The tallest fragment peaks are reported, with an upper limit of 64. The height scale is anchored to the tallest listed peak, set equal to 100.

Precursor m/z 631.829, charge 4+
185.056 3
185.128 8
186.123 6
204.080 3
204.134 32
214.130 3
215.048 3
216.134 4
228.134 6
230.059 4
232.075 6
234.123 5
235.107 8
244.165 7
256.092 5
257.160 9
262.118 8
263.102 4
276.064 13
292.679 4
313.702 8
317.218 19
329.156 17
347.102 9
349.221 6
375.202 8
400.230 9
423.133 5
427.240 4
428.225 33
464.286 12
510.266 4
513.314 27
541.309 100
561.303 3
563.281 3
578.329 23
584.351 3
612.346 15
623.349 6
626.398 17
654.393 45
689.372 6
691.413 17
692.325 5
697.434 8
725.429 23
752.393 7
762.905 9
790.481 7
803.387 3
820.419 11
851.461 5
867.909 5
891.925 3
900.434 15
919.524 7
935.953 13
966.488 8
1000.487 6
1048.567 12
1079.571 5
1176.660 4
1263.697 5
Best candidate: GRDVIIAC[Carbamidomethyl]DFNSKEEVINFLGK - almost certain, 99%
Modifications: carbamidomethylation on C8 | Formula: C111H178N30O35S | Calculated mass: 2523.2792 Da | Bond coverage: 19 of 21 | From protein: Orotidine 5'-phosphate decarboxylase (pyrF, C7GD17) | Protein positions: 2-23 | Measured neutral mass: 2523.287 Da | Order not shown by the fragments: G1-R2, G21-K22
Ion assignments: 204.134 y(2) | 317.218 y(3) | 464.286 y(4) | 578.329 y(5) | 691.413 y(6) | 790.481 y(7) | 919.524 y(8) | 1048.567 y(9) | 1176.660 y(10) | 1263.697 y(11) | 689.372 y(12)^2+ | 762.905 y(13)^2+ | 820.419 y(14)^2+ | 900.434 y(15)^2+ | 935.953 y(16)^2+ | 214.130 b(2) | 329.156 b(3) | 428.225 b(4) | 541.309 b(5) | 654.393 b(6) | 725.429 b(7) | 1000.487 b(9) | 803.387 b(14)^2+ | 867.909 b(15)^2+ | 186.123 y(2)-H2O | 561.303 y(5)-NH3 | 623.349 y(11)-H2O^2+ | 891.925 y(15)-NH3^2+ | 400.230 a(4) | 513.314 a(5) | 626.398 a(6) | 697.434 a(7) | 204.080 internal-AC[Carbamidomethyl]-CO | 216.134 internal-SK | 228.134 internal-IN | 232.075 internal-AC[Carbamidomethyl] | 234.123 internal-FN-CO | 235.107 internal-DF-CO | 262.118 internal-FN | 263.102 internal-DF | 276.064 internal-C[Carbamidomethyl]D | 347.102 internal-AC[Carbamidomethyl]D | 375.202 internal-INF | 423.133 internal-C[Carbamidomethyl]DF
Looks chimeric with: LALDVEIATYR (2+, m/z 632.35): 185.128 b(2) | 510.266 y(4) | 752.393 y(6) | 851.461 y(7) | 966.488 y(8) | 1079.571 y(9)

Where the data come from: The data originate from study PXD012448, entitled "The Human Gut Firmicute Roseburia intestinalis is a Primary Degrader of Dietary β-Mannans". The analysed material came from Roseburia intestinalis L1-82. The protease here was trypsin. Run on Q Exactive, fragmented with HCD.